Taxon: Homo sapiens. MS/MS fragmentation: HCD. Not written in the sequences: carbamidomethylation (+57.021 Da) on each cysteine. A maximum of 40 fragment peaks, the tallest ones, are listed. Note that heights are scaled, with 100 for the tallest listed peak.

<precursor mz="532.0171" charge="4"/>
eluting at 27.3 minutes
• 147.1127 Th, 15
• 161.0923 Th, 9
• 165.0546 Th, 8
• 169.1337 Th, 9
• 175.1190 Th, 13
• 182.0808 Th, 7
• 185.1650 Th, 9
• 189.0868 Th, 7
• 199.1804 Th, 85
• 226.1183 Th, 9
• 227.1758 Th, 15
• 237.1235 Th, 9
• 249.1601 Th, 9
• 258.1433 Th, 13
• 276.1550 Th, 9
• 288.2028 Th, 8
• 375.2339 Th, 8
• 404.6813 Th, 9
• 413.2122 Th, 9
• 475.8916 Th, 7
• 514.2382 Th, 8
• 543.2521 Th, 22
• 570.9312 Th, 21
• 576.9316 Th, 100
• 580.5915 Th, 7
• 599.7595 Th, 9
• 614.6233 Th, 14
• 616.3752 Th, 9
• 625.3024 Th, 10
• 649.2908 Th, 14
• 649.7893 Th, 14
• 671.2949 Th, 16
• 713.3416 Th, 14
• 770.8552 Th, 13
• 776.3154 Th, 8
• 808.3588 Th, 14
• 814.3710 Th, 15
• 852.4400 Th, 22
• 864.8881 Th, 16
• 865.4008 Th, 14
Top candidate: [+42.0106]-KLITSDKVENFHEEHEK
Match confidence: 90%
Modified residues: acetylation on the N-terminus
Elemental formula: C93H145N25O32
Cleavages seen: 12 of 16
Protein match: Wings apart-like protein homolog (WAPL, Q7Z5K2)
Protein positions: 162-178
Protein's organism: Homo sapiens
Measured neutral mass: 2124.039 Da
Stretches of unproven order: K1-L2, E9-F11
Fragment assignments: 147.1127 y1; 161.0923 int TS-CO; 189.0868 int TS; 199.1804 int LI-CO; 227.1758 int LI; 258.1433 y2-H2O; 276.1550 y2; 404.6813 y6 2+; 413.2122 y3; 475.8916 y11 3+; 514.2382 y12 3+; 543.2521 y13 3+; 576.9316 y14 3+; 599.7595 y9 2+; 614.6233 y15 3+; 649.2908 y10 2+; 649.7893 y10 2+ 13C; 671.2949 y5; 713.3416 y11 2+; 770.8552 y12 2+; 808.3588 y6; 814.3710 y13 2+; 864.8881 y14 2+